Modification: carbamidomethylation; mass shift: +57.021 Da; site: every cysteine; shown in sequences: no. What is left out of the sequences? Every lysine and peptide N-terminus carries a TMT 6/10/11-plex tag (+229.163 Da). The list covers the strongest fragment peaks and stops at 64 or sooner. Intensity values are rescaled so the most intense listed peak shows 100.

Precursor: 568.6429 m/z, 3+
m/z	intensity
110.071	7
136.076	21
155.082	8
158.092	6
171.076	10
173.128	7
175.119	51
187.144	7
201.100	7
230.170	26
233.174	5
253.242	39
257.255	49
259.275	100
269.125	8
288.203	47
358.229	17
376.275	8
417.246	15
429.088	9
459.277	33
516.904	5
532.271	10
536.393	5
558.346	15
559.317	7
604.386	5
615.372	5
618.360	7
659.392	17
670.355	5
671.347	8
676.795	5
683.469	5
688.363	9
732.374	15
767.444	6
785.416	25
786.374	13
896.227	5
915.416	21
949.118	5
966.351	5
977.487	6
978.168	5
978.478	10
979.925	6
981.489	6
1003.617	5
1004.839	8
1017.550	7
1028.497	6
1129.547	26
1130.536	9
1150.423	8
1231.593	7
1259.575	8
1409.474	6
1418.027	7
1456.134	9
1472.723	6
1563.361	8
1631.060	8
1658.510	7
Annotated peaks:
y1 175.119
y2 288.203
y3 417.246
y4 532.271
b1 358.229
b2 459.277
b3 558.346
b4 659.392
y1-NH3 158.092
y5-NH3 671.347
y6-NH3 786.374
y7-NH3 915.416
y8-NH3 1028.497
y9-NH3 1129.547
tag ion 230.170
Match: QTVTIEDRDELR (prob. 99%)
PTMs: only the fixed ones
Chemical formula: C68[13C]4H123N20[15N]O26
Monoisotopic mass: 1702.9053 Da
Error: +0.9 ppm
Explained intensity: 37%
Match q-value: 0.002
Source protein: EGF-like domain-containing protein (MGAL_10B005102, A0A8B6H0Z9)
Position in protein: 571-582
Residues the ladder does not order: I5-R8

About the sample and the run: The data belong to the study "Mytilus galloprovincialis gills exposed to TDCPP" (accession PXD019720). The sample was prepared from Mytilus galloprovincialis. Conditions of this sample: run type: fraction series; material: gills; mixed conditions: control, solvent control (acetone) and TDCPP 10 µg/L at 7 and 28 days; extract: high pH reversed-phase peptide fraction; fraction: fraction 1. Proteolytic enzyme: trypsin. MS/MS acquired on LTQ Orbitrap Elite.